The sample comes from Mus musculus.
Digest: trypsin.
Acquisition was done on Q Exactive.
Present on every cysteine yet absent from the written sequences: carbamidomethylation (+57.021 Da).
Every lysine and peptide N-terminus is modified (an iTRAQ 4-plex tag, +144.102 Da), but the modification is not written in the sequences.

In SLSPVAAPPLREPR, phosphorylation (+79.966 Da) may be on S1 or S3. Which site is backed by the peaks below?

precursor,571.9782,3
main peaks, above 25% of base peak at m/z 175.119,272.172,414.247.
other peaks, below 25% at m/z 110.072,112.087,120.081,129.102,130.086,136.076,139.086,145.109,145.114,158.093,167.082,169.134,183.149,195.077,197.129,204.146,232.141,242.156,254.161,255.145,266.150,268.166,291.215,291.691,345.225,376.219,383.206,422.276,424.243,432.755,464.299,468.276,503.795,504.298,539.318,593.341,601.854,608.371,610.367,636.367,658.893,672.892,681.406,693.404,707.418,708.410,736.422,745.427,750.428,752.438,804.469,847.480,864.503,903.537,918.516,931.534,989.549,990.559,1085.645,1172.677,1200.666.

b1 at 232.141 and b2 at 345.225 can be matched with the modification on S3, but not with it on S1. It is on S3, making the peptide SLS[+79.9663]PVAAPPLREPR.

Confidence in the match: 99%
Identified fragments:
m/z 175.119: y1
m/z 272.172: y2
m/z 864.503: y7
m/z 432.755: y7++
m/z 468.276: y8++
m/z 503.795: y9++
m/z 601.854: y11++
m/z 232.141: b1
m/z 345.225: b2
m/z 158.093: y1-NH3
m/z 254.161: y2-H2O
m/z 255.145: y2-NH3
m/z 383.206: y3-H2O
m/z 750.428: y6-NH3
m/z 847.480: y7-NH3
m/z 424.243: y7-NH3++
m/z 918.516: y8-NH3
m/z 989.549: y9-NH3
m/z 593.341: y11-NH3++
m/z 636.367: y12-H3PO4++
m/z 414.247: b3-H3PO4
m/z 610.367: b5-H3PO4
m/z 681.406: b6-H3PO4
m/z 752.438: b7-H3PO4
m/z 608.371: b11-H3PO4++
m/z 672.892: b12-H3PO4++
m/z 204.146: a1
m/z 539.318: precursor-H3PO4+++
m/z 169.134: internal-PV-CO
m/z 197.129: internal-PV
m/z 266.150: internal-APP
m/z 268.166: internal-PVA
m/z 464.299: internal-PPLR
m/z 112.087: imm. R-NH3
m/z 145.109: intact tag
m/z 504.298: y9++ 13C